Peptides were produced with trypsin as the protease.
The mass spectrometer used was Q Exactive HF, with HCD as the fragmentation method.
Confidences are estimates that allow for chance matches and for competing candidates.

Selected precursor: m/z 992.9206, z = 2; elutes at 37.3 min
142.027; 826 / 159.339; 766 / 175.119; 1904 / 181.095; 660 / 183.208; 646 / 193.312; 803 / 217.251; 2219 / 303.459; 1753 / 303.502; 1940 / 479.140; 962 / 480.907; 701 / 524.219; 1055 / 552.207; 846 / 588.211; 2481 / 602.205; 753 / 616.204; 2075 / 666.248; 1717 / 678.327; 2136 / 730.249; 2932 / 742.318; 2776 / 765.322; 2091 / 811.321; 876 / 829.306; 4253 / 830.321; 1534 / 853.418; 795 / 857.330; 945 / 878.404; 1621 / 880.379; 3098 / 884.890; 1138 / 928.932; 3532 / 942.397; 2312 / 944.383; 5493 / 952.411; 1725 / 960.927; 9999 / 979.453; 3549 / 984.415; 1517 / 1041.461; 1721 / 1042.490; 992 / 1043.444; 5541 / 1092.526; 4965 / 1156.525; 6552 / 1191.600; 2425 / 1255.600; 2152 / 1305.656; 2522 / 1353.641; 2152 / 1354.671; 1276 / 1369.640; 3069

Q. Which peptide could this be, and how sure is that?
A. TDM[+15.9949]DHNVIVSDYAAM[+15.9949]DR (confidence 99%)

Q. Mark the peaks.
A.
* 175.119 = y1
* 479.140 = b4
* 552.207 = b5-CH4SO
* 588.211 = a5
* 616.204 = b5
* 666.248 = b6-CH4SO
* 730.249 = b6
* 742.318 = y6
* 829.306 = b7
* 857.330 = y7
* 878.404 = b8-CH4SO
* 880.379 = y8-CH4SO
* 884.890 = y15^2+
* 942.397 = b8
* 944.383 = y8
* 960.927 = precursor-CH4SO^2+
* 979.453 = y9-CH4SO
* 984.415 = precursor-NH3^2+
* 1041.461 = b9
* 1043.444 = y9
* 1092.526 = y10-CH4SO
* 1156.525 = y10
* 1191.600 = y11-CH4SO
* 1255.600 = y11
* 1369.640 = y12

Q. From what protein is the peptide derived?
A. T-complex protein 1 subunit delta (CCT4, Q9VK69), residues 252 to 268.

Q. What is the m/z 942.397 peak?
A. You are looking at b8 at m/z 942.397, which corresponds to the first 8 residues (TDMDHNVI), charge 1+.

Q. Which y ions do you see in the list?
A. y1, y6, y7, y8, y9, y10, y11, y12 and y15.

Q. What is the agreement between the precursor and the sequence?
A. m/z (calc) = 992.9224; error = -1.8 ppm.